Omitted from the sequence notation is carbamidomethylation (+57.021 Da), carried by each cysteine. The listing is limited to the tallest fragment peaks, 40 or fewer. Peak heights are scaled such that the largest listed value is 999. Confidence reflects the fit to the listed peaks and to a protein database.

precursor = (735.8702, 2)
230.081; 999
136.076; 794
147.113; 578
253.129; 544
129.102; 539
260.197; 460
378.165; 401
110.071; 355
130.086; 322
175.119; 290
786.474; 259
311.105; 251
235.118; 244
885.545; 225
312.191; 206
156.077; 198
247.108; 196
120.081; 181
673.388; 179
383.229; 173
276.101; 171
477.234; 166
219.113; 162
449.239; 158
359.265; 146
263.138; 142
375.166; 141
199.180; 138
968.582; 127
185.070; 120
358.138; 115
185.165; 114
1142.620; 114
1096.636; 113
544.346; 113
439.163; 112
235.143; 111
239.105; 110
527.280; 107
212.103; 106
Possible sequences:
#1 YM[Oxidation]QM[Oxidation]VIENAVIK [99%]
Modifications: oxidation on M2 and oxidation on M4
Chemical formula: C64H107N15O20S2
Precursor error: +0.0 ppm
Share of listed intensity explained: 47%
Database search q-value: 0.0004
Measured neutral mass: 1469.726 Da
Order not fixed by the main ion series: Y1-M2, N8-A9
Fragment assignments:
y(1)	147.113
y(2)	260.197
y(3)	359.265
y(5)	544.346
y(6)	673.388
y(7)	786.474
y(8)	885.545
b(2)	311.105
b(3)	439.163
y(1)-H2O	129.102
y(1)-NH3	130.086
y(9)-CH4SO	968.582
y(10)-CH4SO	1096.636
y(10)-H2O	1142.620
b(2)-CH4SO	247.108
b(3)-CH4SO	375.166
Imm-Y	136.076

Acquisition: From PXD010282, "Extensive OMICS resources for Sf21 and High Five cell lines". Species listed for the study: Spodoptera frugiperda and Trichoplusia ni. Experimental condition: strain: Sf21; material: cells; extract: tryptic peptides, high pH reversed-phase prefractionated; method: MaxQuant Andromeda peak list, HCD FTMS. Digest: trypsin. The software merged each recognised isotope cluster into one peak at charge 1.